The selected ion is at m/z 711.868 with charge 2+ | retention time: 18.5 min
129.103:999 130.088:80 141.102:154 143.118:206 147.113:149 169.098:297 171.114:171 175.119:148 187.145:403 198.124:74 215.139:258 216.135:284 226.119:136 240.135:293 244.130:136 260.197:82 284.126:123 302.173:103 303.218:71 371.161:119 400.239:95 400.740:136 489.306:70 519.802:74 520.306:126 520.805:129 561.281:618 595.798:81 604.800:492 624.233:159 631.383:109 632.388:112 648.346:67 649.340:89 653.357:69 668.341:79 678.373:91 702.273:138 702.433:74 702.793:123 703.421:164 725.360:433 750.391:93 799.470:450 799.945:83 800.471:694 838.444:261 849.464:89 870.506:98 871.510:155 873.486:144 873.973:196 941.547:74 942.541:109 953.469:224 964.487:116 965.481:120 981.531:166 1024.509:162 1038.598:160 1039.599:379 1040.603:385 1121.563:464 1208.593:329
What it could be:
1. TLSPADIGYSDRK: 99%
Modified residues: none | Chemical formula: C61H99N17O22 | Theoretical neutral mass: 1421.7151 Da | Share of listed intensity explained: 42% | Bond coverage: 9 of 12 | Source protein: dCTP deaminase, dUMP-forming (dcd, Q6LXC6)
Fragment ions:
* 129.103 = y1-H2O
* 561.281 = y10^2
* 604.800 = y11^2
* 1121.563 = y10
* 725.360 = y6
* 187.145 = a2
* 1208.593 = y11
* 838.444 = y7
* 215.139 = b2
* 953.469 = y8
* 1024.509 = y9
* 147.113 = y1
* 284.126 = internal PAD
* 302.173 = b3
* 595.798 = y11-H2O^2
* 130.088 = y1-NH3
* 668.341 = y5
* 303.218 = y2

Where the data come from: The study's record names Nitratidesulfovibrio vulgaris str. Hildenborough and Methanococcus maripaludis S2. Experimental condition: treatment: monoculture; material: whole cells; medium: CCMA medium, anaerobic, 37 °C; time: stationary phase. The peptides come from proteins digested with trypsin. Note that the data were acquired on Orbitrap Exploris 480 with HCD fragmentation.